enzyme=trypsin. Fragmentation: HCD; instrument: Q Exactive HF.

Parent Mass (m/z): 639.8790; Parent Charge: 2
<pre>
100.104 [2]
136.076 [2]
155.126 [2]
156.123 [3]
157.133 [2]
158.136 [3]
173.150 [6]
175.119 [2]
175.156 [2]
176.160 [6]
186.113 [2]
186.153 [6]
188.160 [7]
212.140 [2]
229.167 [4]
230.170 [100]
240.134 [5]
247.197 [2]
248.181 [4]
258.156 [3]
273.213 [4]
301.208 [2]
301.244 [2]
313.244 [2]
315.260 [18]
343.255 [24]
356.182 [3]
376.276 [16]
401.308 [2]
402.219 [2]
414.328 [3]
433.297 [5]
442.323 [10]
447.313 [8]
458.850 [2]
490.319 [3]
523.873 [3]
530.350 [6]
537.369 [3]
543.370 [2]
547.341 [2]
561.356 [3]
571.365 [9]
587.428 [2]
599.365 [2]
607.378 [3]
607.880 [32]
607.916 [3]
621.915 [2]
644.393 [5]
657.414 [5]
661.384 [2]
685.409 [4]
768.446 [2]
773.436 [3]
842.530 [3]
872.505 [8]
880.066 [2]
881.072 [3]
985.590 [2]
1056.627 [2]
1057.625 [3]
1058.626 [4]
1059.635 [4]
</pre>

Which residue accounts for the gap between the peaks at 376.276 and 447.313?
Gap of 71.037 observed, consistent with residue mass 71.037 for alanine (A).

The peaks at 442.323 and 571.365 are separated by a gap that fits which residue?
For a gap of 129.042, the match is glutamate (E), with residue mass 129.043.

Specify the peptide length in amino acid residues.
7 amino acid residues.

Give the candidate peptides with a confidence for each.
[TMT6plex]-IVENM[Oxidation]AK[TMT6plex]
Confidence: confident

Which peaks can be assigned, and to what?
cleaved tag = 230.17 | a1 = 315.26 | b1 = 343.26 | y1 = 376.28 | a2 = 414.33 | b2 = 442.32 | y2 = 447.31 | y3-CH4SO = 530.35 | a3 = 543.37 | b3 = 571.37 | precursor-CH4SO(2+) = 607.88 | y4-CH4SO = 644.39 | a4 = 657.41 | b4 = 685.41 | b5-CH4SO = 768.45 | y5-CH4SO = 773.44 | y6-CH4SO = 872.51